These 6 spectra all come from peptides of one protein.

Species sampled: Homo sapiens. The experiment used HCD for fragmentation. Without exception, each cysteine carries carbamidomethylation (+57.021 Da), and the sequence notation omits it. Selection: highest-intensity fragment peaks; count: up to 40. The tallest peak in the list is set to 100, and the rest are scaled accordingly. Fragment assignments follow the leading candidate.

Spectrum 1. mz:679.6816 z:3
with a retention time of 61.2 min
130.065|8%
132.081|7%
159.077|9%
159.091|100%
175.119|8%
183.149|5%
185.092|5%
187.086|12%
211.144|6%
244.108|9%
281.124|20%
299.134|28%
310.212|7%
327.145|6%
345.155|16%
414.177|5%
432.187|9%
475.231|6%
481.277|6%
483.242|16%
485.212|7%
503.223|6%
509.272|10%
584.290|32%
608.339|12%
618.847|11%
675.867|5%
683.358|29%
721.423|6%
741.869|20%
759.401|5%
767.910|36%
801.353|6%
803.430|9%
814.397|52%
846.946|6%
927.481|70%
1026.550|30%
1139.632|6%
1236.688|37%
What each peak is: 175.119 y1 | 483.242 y4 | 584.290 y5 | 683.358 y6 | 814.397 y7 | 927.481 y8 | 1026.550 y9 | 1139.632 y10 | 1236.688 y11 | 618.847 y11^2 | 675.867 y12^2 | 767.910 y14^2 | 803.430 y15^2 | 846.946 y16^2 | 159.077 b2 | 345.155 b3 | 432.187 b4 | 503.223 b5 | 801.353 b8 | 759.401 y14-17^2 | 327.145 b3-18 | 414.177 b4-18 | 485.212 b5-18 | 475.231 a5 | 183.149 int PL-28 | 185.092 int PS | 211.144 int PL | 244.108 int GW | 281.124 int PSN-18 | 299.134 int PSN | 310.212 int PLV | 509.272 int PSNPL | 608.339 int PSNPLV | 159.091 imm. W
Plausible peptides:
1. TGWSAPSNPLVIMVTGNHR [99%]

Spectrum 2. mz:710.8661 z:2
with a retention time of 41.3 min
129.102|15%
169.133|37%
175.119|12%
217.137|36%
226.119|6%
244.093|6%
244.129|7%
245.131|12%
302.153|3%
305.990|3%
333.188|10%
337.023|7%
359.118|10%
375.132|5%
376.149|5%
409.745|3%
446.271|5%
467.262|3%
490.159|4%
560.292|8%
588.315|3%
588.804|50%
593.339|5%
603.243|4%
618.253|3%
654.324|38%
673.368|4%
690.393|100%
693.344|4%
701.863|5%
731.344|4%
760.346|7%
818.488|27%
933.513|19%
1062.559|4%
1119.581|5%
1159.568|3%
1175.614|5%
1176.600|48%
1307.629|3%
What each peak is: 175.119 y1 | 333.188 y3 | 446.271 y4 | 593.339 y5 | 690.393 y6 | 818.488 y7 | 409.745 y7^2 | 933.513 y8 | 467.262 y8^2 | 1062.559 y9 | 1119.581 y10 | 560.292 y10^2 | 1176.600 y11 | 588.804 y11^2 | 1307.629 y12 | 654.324 y12^2 | 245.131 b2 | 302.153 b3 | 603.243 b6 | 731.344 b7 | 673.368 y6-17 | 1159.568 y11-17 | 217.137 a2 | 701.863 parent-18^2 | 244.093 int GGQ(+0.98) | 244.129 int DK | 359.118 int GGQ(+0.98)D | 375.132 int MGGQ(+0.98)
Plausible peptides:
1. LMGGQ(+0.98)DKPFLSAR [99%]

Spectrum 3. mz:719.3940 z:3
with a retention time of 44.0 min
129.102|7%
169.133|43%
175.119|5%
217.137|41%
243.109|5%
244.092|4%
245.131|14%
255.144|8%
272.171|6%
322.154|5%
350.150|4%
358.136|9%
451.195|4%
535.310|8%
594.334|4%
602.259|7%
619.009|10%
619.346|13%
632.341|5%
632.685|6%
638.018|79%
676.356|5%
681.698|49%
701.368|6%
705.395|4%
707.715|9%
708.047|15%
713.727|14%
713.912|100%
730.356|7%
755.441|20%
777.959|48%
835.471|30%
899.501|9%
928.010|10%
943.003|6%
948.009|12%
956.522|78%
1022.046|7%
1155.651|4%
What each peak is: 175.119 y1 | 272.171 y2 | 755.441 y7 | 535.310 y10^2 | 713.912 y13^2 | 777.959 y14^2 | 835.471 y15^2 | 899.501 y16^2 | 928.010 y17^2 | 619.009 y17^3 | 956.522 y18^2 | 638.018 y18^3 | 1022.046 y19^2 | 681.698 y19^3 | 245.131 b2 | 602.259 b6 | 730.356 b7 | 701.368 b13^2 | 943.003 b18^2 | 255.144 y2-17 | 705.395 y13-17^2 | 948.009 y18-17^2 | 217.137 a2 | 243.109 int GGQ | 244.092 int QD | 358.136 int GGQD | 619.346 y17^3 M+1
Plausible peptides:
1. LMGGQDKPFLSARPSTVVPR [99%]

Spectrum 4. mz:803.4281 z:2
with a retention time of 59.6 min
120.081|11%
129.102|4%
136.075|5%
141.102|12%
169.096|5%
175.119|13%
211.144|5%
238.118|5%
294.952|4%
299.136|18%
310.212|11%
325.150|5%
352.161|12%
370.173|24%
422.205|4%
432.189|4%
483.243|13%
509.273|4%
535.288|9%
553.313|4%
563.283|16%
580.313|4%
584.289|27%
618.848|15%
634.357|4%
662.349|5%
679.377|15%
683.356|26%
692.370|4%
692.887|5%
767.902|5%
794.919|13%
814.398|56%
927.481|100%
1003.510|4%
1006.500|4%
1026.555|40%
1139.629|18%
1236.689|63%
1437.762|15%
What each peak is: 175.119 y1 | 483.243 y4 | 584.289 y5 | 683.356 y6 | 814.398 y7 | 927.481 y8 | 1026.555 y9 | 1139.629 y10 | 1236.689 y11 | 618.848 y11^2 | 1437.762 y13 | 767.902 y14^2 | 169.096 b2 | 370.173 b4 | 580.313 b6 | 679.377 b7 | 238.118 b3-18 | 352.161 b4-18 | 563.283 b6-17 | 662.349 b7-17 | 141.102 a2 | 794.919 parent-17^2 | 211.144 int PL | 299.136 int PSN | 310.212 int PLV | 509.273 int PSNPL
Plausible peptides:
1. APSNPLVIMVTGNHR [99%]

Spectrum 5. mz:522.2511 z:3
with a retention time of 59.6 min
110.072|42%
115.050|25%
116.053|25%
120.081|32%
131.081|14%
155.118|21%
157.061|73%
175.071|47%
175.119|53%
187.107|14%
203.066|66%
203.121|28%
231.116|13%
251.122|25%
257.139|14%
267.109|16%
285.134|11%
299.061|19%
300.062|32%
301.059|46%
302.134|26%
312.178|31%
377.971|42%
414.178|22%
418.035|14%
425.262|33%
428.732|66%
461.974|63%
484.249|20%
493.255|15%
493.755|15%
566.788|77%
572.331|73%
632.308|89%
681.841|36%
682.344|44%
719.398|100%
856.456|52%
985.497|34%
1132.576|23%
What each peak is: 175.119 y1 | 312.178 y2 | 425.262 y3 | 572.331 y4 | 719.398 y5 | 856.456 y6 | 428.732 y6^2 | 985.497 y7 | 493.255 y7^2 | 1132.576 y8 | 566.788 y8^2 | 632.308 y9^2 | 681.841 y10^2 | 203.066 b2 | 302.134 b3 | 484.249 y7-18^2 | 175.071 a2 | 203.121 int VM-28 | 231.116 int VM | 257.139 int HF-28 | 267.109 int EH | 285.134 int HF | 414.178 int FEH | 110.072 imm. H | 120.081 imm. F | 493.755 y7^2 M+1 | 682.344 y10^2 M+1
Plausible peptides:
1. SDVMFEHFFLHR [99%]

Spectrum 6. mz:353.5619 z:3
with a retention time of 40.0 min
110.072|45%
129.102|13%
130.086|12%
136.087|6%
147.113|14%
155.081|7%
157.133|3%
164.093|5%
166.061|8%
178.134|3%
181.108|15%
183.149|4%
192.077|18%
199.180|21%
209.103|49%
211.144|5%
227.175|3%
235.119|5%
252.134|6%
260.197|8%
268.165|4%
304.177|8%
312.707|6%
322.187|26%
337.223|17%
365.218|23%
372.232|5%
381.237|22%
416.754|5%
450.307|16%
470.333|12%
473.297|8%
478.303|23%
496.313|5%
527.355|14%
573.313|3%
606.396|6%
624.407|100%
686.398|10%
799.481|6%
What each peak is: 147.113 y1 | 260.197 y2 | 470.333 y4 | 527.355 y5 | 624.407 y6 | 312.707 y6^2 | 381.237 y7^2 | 416.754 y8^2 | 473.297 y9^2 | 227.175 b2 | 686.398 b7 | 799.481 b8 | 129.102 y1-18 | 130.086 y1-17 | 199.180 a2 | 155.081 int PG | 181.108 int AH-28 | 183.149 int PL-28 | 209.103 int AH | 211.144 int PL | 235.119 int HP | 252.134 int PGP | 268.165 int GPL | 322.187 int LAH | 365.218 int PGPL | 478.303 int PGPLL | 110.072 imm. H
Plausible peptides:
1. LLAHPGPLLK [99%]

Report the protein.
Killer cell immunoglobulin-like receptor 3DL2 (KIR3DL2, P43630).

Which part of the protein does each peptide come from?
LMGGQDKPFLSAR (22-34), LMGGQDKPFLSARPSTVVPR (22-41), TGWSAPSNPLVIMVTGNHR (104-122), APSNPLVIMVTGNHR (108-122), LLAHPGPLLK (126-135), SDVMFEHFFLHR (146-157).

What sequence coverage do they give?
61 of 455 residues; coverage 13%.